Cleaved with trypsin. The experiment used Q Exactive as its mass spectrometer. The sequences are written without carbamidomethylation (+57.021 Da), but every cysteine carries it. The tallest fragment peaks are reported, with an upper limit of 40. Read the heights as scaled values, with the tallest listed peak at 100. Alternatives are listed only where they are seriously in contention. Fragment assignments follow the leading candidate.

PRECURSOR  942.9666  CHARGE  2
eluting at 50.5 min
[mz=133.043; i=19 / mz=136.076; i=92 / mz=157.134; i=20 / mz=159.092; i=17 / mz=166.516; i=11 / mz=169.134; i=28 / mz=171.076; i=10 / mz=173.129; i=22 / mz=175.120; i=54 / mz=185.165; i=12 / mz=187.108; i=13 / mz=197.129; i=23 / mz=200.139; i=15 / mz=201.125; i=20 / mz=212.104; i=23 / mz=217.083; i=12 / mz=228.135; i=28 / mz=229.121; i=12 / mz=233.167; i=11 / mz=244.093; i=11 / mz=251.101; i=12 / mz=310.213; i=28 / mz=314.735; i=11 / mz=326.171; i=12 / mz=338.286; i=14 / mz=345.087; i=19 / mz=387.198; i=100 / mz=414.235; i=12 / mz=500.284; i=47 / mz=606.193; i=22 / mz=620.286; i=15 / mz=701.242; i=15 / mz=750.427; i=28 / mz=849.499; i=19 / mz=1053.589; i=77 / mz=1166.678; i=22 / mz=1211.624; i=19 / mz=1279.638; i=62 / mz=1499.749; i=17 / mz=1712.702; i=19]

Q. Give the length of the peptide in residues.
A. It contains 16 residues.

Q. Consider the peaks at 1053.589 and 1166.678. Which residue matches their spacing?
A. A difference of 113.089 is observed; it matches leucine or isoleucine (L/I), residue mass 113.084.

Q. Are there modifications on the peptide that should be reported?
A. No reportable modification.

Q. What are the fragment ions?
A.
mz,ion
175.120,y1
387.198,y3
500.284,y4
750.427,y6
849.499,y7
1053.589,y9
1166.678,y10
606.193,b5
345.087,b3-H2O
326.171,internal-IPD
133.043,C(cam) immonium

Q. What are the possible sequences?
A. DSCQDLLGFVHLIPDR
Chance of being right: 99%

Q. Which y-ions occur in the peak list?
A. y1, y3, y4, y6, y7, y9 and y10.

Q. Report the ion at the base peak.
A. The signal at m/z 387.198 is annotated y3: the last 3 residues (PDR), charge 1+.